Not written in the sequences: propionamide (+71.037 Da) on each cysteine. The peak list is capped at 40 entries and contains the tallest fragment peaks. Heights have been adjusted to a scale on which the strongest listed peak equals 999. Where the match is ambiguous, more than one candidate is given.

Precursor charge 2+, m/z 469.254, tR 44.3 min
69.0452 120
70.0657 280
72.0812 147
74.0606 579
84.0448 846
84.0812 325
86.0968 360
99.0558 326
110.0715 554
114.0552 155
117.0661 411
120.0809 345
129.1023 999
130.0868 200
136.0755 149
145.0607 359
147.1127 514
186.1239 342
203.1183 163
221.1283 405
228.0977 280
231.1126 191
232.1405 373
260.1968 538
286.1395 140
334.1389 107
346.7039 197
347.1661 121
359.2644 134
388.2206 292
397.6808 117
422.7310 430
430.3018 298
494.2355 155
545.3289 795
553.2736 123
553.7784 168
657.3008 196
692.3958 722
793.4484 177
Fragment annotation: y1 +K (147.1127); y2 +L (260.1968); y3 +V (359.2644); y4 +A (430.3018); y5 +D (545.3289); y6 +F (692.3958); y6^2 (346.7039); y7 +T (793.4484); b2 +GS (145.0607); y1-H2O (129.1023); y1-NH3 (130.0868); y7-H2O^2 (388.2206); b3-H2O (228.0977); a2 (117.0661); internal-DAV (286.1395); internal-FDA (334.1389); imm(V) (72.0812); imm(T) (74.0606); imm(K-NH3) (84.0812); imm(L/I) (86.0968); imm(F) (120.0809)
Proposed sequence: GSTFDAVLK
How sure: secure, 99%
PTMs: none
Elemental formula: C42H68N10O14
Monoisotopic mass: 936.4916 Da
Intensity explained: 60%
Bond coverage: 7 of 8
Species: Bos taurus

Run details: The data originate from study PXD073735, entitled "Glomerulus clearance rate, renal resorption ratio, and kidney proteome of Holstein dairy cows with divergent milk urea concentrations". The sample was taken from Bos taurus. Experimental condition: strain: German Holstein; material: kidney cortex and medulla; medium: total mixed ration, 15% crude protein. Digest: trypsin. Mass spectrometer: Q Exactive HF.